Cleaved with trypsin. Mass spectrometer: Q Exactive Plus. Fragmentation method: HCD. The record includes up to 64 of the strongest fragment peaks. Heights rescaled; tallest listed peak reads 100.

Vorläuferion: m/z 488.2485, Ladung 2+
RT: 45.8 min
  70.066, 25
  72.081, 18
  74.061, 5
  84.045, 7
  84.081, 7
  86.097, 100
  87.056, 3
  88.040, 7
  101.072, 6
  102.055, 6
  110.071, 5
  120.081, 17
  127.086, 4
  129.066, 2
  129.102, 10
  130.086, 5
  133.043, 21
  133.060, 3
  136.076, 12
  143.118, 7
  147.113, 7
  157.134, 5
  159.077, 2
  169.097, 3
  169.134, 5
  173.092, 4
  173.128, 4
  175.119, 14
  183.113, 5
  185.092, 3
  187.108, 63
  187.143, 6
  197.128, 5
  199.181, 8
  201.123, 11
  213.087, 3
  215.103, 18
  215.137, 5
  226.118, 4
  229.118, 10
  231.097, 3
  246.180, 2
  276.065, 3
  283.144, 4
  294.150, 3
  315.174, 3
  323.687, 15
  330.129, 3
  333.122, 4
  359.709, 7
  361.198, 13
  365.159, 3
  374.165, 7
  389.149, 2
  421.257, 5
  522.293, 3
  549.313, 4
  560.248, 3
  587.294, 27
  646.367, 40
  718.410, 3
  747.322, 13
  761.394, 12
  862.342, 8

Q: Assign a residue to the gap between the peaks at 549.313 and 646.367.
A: A residue mass of 97.053, that of proline (P), matches the observed gap of 97.054.

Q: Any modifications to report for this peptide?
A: No, none to report.

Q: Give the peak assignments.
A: 175.119 y(1) +R, 421.257 y(3) +FV, 549.313 y(4) +Q, 646.367 y(5) +P, 323.687 y(5)²⁺, 761.394 y(6) +D, 215.103 b(2) +DV, 330.129 b(3) +D, 315.174 y(5)-NH3²⁺, 88.040 a(1), 187.108 a(2), 70.066 imm P, 72.081 imm V, 84.045 imm Q-NH3, 101.072 imm Q, 120.081 imm F

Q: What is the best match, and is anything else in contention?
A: DVDPQFVR
Conf.: 0.99

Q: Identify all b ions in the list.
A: b2 and b3.

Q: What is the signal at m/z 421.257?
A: The ion at m/z 421.257 is y(3), corresponding to the last 3 residues (FVR), charge 1+.

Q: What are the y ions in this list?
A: y1, y3, y4, y5 and y6.